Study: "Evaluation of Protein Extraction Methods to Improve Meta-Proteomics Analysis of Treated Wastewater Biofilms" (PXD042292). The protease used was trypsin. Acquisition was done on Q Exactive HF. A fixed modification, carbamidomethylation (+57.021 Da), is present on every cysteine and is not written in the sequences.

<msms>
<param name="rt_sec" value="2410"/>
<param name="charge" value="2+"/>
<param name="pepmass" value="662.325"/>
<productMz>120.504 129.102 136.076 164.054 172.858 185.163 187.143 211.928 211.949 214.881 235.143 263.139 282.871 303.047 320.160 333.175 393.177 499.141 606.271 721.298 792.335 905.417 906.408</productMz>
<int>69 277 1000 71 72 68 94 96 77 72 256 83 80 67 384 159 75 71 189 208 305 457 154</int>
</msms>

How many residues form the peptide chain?
The peptide is 13 residues long.

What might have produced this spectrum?
GVYVLADSGEGEK (very high)

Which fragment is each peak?
- 129.102: a2
- 136.076: Y immonium
- 235.143: internal VY-CO
- 263.139: internal VY
- 320.160: b3
- 333.175: y3
- 606.271: y6
- 721.298: y7
- 792.335: y8
- 905.417: y9